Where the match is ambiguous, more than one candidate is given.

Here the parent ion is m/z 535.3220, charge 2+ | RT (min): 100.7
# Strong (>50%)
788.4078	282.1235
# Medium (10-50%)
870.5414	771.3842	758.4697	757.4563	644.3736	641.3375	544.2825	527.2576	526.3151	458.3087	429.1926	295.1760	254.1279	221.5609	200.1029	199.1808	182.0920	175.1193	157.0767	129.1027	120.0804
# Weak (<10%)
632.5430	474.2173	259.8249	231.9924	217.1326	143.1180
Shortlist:
1. QALIADLIGR (0.99)
PTMs: none | Chemical formula: C47H84N14O14 | Calculated monoisotopic mass: 1068.6291 Da | Precursor mass error: +0.3 ppm | Explained intensity: 32% | Backbone bonds with an ion: 5 of 9 | Protein match: Periplasmic beta-glucosidase (bglX, Q1LG63) | Protein positions: 41-50 | Precursor neutral mass: 1068.629 Da | Order not fixed by the main ion series: Q1-A2, A5-D6, L7-G9
Fragment matches: y(6) at 644.3736 | y(8) at 870.5414 | y(1) at 175.1193 | b(2)-H2O at 182.0920 | y(4) at 458.3087 | y(7) at 757.4563 | b(2) at 200.1029 | b(3)-H2O at 295.1760 | precursor-H2O++ at 526.3151

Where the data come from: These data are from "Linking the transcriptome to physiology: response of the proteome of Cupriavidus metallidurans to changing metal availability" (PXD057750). The sample derives from Cupriavidus metallidurans CH34. Sample details: medium: Tris-buffered mineral salt medium with sodium gluconate. Digested with trypsin. Measured on Orbitrap Exploris 480 (HCD).